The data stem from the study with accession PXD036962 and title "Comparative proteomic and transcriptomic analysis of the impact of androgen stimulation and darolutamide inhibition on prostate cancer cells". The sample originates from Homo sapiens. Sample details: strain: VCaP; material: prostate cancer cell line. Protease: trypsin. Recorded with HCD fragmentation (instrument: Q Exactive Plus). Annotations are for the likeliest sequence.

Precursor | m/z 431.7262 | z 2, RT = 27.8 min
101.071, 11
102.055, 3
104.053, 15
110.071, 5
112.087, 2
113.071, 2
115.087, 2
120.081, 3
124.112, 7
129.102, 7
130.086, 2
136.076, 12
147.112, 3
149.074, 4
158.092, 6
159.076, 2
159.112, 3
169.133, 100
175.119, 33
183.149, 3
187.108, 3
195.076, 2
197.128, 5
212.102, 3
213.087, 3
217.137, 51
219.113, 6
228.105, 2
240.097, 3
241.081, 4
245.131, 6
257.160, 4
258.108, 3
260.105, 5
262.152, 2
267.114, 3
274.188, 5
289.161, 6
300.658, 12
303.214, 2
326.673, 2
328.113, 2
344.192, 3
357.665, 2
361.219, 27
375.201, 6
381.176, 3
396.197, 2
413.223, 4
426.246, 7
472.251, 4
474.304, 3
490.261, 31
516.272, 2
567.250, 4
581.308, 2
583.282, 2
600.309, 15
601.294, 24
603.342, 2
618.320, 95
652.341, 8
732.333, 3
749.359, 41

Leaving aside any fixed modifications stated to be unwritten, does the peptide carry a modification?
No, none.

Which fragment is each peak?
{"101.07": "Imm-Q", "102.06": "Imm-E", "104.05": "Imm-M", "112.09": "Imm-R-NH3", "158.09": "y1-NH3", "159.11": "int SV-CO", "175.12": "y1", "187.11": "int SV", "217.14": "a2", "240.10": "int QE-H2O", "245.13": "b2", "257.16": "y2-NH3", "258.11": "int QE", "260.11": "int MQ", "274.19": "y2", "300.66": "y5-H2O++", "344.19": "y3-NH3", "361.22": "y3", "472.25": "y4-H2O", "490.26": "y4", "600.31": "y5-H2O", "601.29": "y5-NH3", "618.32": "y5", "732.33": "y6-NH3", "749.36": "y6"}

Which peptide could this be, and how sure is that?
LMQESVR (prob. 99%)